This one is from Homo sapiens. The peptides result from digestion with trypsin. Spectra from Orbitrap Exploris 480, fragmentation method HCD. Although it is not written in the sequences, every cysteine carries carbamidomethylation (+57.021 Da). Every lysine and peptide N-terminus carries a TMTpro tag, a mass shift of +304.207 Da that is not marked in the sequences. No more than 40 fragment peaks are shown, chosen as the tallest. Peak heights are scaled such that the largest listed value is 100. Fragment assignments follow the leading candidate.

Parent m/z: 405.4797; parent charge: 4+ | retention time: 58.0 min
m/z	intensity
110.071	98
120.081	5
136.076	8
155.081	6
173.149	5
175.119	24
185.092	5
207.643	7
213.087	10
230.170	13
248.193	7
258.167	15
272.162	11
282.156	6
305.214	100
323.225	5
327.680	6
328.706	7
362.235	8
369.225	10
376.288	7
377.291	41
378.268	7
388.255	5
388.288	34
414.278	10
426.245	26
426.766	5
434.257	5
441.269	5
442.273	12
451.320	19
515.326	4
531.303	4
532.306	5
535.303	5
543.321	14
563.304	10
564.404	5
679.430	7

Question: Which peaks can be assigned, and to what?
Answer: H immonium 110.071; y1 175.119; b2^2 272.162; y5^2 282.156; intact tag 305.214; b3^2 328.706; y3 369.225; a1 378.268; y4 426.245; b5-18^2 426.766; a2 515.326; b2 543.321; y5 563.304

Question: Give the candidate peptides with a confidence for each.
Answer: THLLTADHGPPR, 99%

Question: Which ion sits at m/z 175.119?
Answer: m/z 175.119 represents y1, namely the last residue (R), charge 1+.

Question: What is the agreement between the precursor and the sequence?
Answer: The error is -0.9 ppm, given a calculated m/z of 405.4801.

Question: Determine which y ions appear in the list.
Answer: y1, y3, y4 and y5.